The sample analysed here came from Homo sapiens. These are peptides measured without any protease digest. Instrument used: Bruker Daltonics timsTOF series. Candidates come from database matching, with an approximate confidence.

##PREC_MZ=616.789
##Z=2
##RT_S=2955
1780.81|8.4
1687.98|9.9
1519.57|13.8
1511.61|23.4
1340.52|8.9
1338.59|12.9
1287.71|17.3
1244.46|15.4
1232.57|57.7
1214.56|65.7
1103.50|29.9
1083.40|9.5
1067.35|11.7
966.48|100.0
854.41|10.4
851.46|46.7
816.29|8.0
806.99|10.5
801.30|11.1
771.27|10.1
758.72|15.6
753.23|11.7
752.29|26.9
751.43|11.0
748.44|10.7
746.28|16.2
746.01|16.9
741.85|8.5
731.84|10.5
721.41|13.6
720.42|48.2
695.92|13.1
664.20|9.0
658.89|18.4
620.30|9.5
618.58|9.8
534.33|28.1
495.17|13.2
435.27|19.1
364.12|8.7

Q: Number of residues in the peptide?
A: Its length is 9 residues.

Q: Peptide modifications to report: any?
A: Nope.

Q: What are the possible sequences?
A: EHDMWVFRL
Confidence: 99%

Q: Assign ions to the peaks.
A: y3 +FRL = 435.27; y4 +V = 534.33; y5 +W = 720.42; y6 +M = 851.46; y7 +D = 966.48; b3-H2O = 364.12; b4-H2O = 495.17; p = 1232.57; y5 isotope = 721.41

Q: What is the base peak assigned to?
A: The peak at m/z 966.48 belongs to y7, i.e. the last 7 residues (DMWVFRL), charge 1+.

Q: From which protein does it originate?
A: Serine-protein kinase ATM (ATM, Q13315), residues 2479 to 2487.

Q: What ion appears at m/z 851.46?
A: The signal at m/z 851.46 is annotated y6: the last 6 residues (MWVFRL), charge 1+.

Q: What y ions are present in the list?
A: y3, y4, y5, y6 and y7.